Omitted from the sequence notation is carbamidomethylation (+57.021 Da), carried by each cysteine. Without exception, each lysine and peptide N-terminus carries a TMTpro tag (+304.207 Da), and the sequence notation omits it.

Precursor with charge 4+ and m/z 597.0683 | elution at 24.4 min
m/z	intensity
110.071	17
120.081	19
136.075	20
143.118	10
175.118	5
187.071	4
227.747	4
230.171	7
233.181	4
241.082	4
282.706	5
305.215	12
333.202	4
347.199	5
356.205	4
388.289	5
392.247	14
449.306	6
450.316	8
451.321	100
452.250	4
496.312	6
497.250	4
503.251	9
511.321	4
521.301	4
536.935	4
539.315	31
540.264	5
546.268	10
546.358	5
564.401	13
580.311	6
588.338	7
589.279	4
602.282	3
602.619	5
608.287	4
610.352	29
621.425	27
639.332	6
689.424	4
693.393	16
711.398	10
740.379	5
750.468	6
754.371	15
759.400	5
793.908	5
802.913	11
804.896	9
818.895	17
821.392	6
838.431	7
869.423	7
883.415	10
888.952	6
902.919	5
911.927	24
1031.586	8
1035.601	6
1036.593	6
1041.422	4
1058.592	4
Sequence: SFATASHRNTEEEGLK, highly likely
Mods: only the fixed ones
Formula: C90[13C]14H167N25[15N]4O34
Share of listed intensity explained: 50%
Bonds covered: 8 of 15
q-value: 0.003
From protein: Bcl-2-associated transcription factor 1 (BCLAF1, Q9NYF8)
Protein positions: 422-437
Taxon: Homo sapiens
Precursor neutral mass: 2384.244 Da
Labelled peaks: 451.321 -> y1 | 564.401 -> y2 | 282.706 -> y2++ | 621.425 -> y3 | 750.468 -> y4 | 392.247 -> b1 | 539.315 -> b2 | 610.352 -> b3 | 711.398 -> b4 | 793.908 -> y11-NH3++ | 521.301 -> b2-H2O | 693.393 -> b4-H2O | 902.919 -> b14-NH3++ | 511.321 -> a2 | 187.071 -> int EG | 110.071 -> Imm-H | 120.081 -> Imm-F | 305.215 -> tag ion

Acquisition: The sample was prepared from Homo sapiens. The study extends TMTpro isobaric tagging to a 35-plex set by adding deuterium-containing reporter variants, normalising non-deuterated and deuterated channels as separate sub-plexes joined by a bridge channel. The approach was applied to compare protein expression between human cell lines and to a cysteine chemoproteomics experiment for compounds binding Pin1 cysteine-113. Experimental condition: material: cells. Proteolytic enzyme: trypsin. Peptides were fragmented with HCD.